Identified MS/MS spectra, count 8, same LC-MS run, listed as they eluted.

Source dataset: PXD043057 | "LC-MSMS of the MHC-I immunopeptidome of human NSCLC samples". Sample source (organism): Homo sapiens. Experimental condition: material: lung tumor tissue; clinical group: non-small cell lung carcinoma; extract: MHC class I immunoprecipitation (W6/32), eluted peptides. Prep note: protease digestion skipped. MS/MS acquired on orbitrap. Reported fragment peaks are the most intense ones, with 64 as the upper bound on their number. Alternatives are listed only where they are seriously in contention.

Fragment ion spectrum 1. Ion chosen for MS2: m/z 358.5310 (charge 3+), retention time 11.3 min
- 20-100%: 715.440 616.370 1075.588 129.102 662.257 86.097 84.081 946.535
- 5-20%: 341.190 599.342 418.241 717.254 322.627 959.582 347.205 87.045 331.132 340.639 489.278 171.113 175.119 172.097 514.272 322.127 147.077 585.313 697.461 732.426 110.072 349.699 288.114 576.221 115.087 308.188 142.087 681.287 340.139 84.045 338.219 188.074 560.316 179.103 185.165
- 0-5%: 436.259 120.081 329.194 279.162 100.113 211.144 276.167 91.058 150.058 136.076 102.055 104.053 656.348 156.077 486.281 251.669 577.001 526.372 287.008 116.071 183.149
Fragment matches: 84.045 is imm(Q-NH3), 175.119 is y1, 276.167 is y2, 329.194 is y3-H2O, 347.205 is y3, 418.241 is y4, 486.281 is a5, 489.278 is y5, 514.272 is b5, 560.316 is y6, 585.313 is b6, 656.348 is b7
Candidate peptides:
  QRSAAAAAATR (confidence 90%)
Chemical formula: C42H76N18O15
Matched intensity: 13%
Protein's organism: Homo sapiens

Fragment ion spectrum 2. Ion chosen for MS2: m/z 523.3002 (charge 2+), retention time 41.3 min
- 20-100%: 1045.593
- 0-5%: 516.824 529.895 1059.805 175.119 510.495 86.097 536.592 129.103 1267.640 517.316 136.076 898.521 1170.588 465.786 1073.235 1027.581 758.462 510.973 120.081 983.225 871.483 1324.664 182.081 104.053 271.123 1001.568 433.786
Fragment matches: 86.097 is imm(L/I), 104.053 is imm(M), 175.119 is y1, 271.123 is b2-NH3, 758.462 is y7, 871.483 is b8, 1045.593 is prec
Candidate peptides:
  MRANITAIR (confidence 90%)
Chemical formula: C43H80N16O12S
Matched intensity: 70%
Protein's organism: Homo sapiens

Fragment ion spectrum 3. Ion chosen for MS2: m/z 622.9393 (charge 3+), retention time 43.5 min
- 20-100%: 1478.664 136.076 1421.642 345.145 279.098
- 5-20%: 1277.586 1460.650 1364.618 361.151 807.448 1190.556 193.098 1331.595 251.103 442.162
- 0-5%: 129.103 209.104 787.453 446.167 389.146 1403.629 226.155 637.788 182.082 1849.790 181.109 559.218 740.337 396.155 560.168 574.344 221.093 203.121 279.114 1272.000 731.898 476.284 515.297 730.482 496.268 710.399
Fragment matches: 136.076 is imm(Y), 193.098 is int. GY-CO, 221.093 is int. GY, 251.103 is int. SY, 361.151 is a4, 389.146 is b4, 446.167 is b5, 1190.556 is y11, 1277.586 is y12, 1364.618 is y13, 1403.629 is y14-H2O, 1421.642 is y14, 1460.650 is y15-H2O, 1478.664 is y15
Candidate peptides:
  (-17.03)-QGGYGGSSSSSSYGSGRRF (confidence 90%)
Chemical formula: C77H111N25O30
Matched intensity: 72%

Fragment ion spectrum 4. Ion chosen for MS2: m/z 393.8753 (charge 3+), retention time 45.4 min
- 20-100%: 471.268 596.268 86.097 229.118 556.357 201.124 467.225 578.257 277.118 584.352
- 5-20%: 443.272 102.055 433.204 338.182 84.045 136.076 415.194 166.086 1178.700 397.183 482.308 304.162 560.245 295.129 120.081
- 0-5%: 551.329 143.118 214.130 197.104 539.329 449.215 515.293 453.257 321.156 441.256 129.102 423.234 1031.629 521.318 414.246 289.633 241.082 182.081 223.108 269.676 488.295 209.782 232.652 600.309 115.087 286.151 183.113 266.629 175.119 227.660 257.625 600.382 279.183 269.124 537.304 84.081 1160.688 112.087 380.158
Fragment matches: 84.045 is imm(E-H2O), 86.097 is imm(L/I), 102.055 is imm(E), 112.087 is imm(R-NH3), 136.076 is imm(Y), 182.081 is y1, 183.113 is int. LS-H2O, 197.104 is b2-NH3, 201.124 is int. LS, 214.130 is b2, 286.151 is int. ER, 289.633 is y4-H2O^2, 321.156 is y2-NH3, 338.182 is y2, 397.183 is int. EER-H2O, 414.246 is b4, 415.194 is int. EER, 443.272 is a5, 449.215 is y3-H2O, 453.257 is b5-H2O, 467.225 is y3, 471.268 is b5, 556.357 is a6, 578.257 is y4-H2O, 584.352 is b6, 596.268 is y4
Candidate peptides:
  GRLSGIEERY (confidence 99%)
Chemical formula: C50H82N16O17
Matched intensity: 72%
Protein's organism: Homo sapiens

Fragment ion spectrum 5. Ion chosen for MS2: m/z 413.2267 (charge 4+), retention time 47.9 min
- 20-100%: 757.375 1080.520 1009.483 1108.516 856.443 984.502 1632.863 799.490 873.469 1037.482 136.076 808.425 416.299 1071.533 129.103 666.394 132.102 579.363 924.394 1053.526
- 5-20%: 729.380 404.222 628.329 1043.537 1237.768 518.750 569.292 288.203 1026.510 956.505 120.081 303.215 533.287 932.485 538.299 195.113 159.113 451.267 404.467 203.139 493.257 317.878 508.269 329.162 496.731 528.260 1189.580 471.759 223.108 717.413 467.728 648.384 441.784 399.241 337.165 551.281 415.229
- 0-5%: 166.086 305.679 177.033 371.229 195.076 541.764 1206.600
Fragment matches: 129.103 is y1-H2O, 136.076 is imm(Y), 303.215 is y2, 416.299 is y3, 579.363 is y4, 628.329 is b4, 648.384 is y5-H2O, 666.394 is y5, 729.380 is a5, 757.375 is b5, 856.443 is b6, 956.505 is a7, 984.502 is b7, 1043.537 is a8, 1053.526 is b8-H2O, 1071.533 is b8
Candidate peptides:
  RRWEEVQSYIRK (confidence 99%)
Chemical formula: C73H116N24O20
Matched intensity: 39%
Protein's organism: Homo sapiens

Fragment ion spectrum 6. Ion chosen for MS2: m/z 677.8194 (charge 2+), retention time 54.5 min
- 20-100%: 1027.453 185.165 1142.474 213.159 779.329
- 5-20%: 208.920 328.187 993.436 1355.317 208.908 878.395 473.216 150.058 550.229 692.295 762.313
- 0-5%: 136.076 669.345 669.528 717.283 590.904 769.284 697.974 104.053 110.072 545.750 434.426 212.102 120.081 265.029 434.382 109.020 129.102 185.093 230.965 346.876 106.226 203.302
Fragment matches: 104.053 is imm(M), 110.072 is imm(H), 150.058 is y1, 185.165 is a2, 212.102 is int. PN, 213.159 is b2, 328.187 is b3, 473.216 is y4, 692.295 is int. PNVDEH, 717.283 is y6, 1027.453 is y9, 1142.474 is y10
Candidate peptides:
  IVDPNVDEHSVM (confidence 90%)
Chemical formula: C57H91N15O21S
Matched intensity: 67%

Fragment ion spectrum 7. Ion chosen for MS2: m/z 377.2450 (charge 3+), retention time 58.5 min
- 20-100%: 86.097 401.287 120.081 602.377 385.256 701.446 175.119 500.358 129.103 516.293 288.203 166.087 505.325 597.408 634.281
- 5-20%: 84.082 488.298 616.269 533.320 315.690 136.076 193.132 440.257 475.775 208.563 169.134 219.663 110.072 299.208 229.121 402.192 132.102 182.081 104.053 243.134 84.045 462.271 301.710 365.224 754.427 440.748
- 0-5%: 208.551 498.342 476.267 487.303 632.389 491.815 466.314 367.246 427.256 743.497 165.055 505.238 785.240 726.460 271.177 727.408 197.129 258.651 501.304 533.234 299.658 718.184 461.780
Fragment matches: 84.082 is imm(K-NH3), 86.097 is imm(L/I), 120.081 is imm(F), 169.134 is int. PV-CO, 175.119 is y1, 197.129 is int. PV, 258.651 is b4-NH3^2, 271.177 is y2-NH3, 288.203 is y2, 299.208 is y5^2, 315.690 is b5^2, 365.224 is b6^2, 401.287 is y3, 500.358 is y4, 505.325 is a4, 516.293 is b4-NH3, 533.320 is b4, 597.408 is y5
Candidate peptides:
  KRTFPVLLR (confidence 99%)
Chemical formula: C53H92N16O11
Matched intensity: 51%
Protein's organism: Homo sapiens

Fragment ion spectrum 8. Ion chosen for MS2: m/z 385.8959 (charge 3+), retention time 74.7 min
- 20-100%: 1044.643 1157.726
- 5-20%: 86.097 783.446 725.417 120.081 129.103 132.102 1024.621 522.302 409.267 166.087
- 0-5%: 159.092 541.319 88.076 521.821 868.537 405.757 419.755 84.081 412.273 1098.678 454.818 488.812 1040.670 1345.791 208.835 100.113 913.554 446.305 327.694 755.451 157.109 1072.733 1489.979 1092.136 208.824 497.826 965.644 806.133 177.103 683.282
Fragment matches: 86.097 is imm(L/I), 132.102 is y1, 157.109 is b2^2, 159.092 is imm(W), 327.694 is b5^2, 419.755 is b7^2, 725.417 is b6
Candidate peptides:
  RRVNQAIWL (confidence 90%)
Chemical formula: C52H86N18O12
Matched intensity: 13%
Protein's organism: Homo sapiens